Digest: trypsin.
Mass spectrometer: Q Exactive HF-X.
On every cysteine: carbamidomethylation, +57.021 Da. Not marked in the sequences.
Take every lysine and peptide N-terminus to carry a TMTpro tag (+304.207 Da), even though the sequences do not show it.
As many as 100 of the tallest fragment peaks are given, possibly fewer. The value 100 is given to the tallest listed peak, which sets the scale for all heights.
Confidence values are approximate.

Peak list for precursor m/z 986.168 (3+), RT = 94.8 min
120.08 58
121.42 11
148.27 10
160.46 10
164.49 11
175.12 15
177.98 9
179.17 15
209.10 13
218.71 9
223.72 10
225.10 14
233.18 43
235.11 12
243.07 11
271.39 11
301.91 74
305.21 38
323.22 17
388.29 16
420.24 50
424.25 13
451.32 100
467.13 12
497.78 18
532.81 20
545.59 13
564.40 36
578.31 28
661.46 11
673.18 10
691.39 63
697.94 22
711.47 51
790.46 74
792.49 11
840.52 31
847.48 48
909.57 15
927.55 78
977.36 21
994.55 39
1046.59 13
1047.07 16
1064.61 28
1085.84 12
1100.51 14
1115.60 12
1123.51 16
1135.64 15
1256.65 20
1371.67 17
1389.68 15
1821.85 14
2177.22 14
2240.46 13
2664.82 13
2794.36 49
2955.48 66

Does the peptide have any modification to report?
No modifications to list.

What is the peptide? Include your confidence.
{"DASIVGFFDDSFSEAHSEFLK": 0.99}

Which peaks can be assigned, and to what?
immonium F 120.08, AH internal 209.10, HS internal 225.10, SF internal 235.11, whole tag 305.21, b1 420.24, y1 451.32, y6²⁺ 532.81, y2 564.40, b3 578.31, b4 691.39, y3 711.47, b5 790.46, y4 840.52, b6 847.48, y5 927.55, b7 994.55, y6-H2O 1046.59, y6 1064.61, b18²⁺ 1123.51, y7 1135.64, b9 1256.65, b10 1371.67, b14 1821.85

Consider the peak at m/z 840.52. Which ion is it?
It is y4 at m/z 840.52: the last 4 residues (EFLK), charge 1+.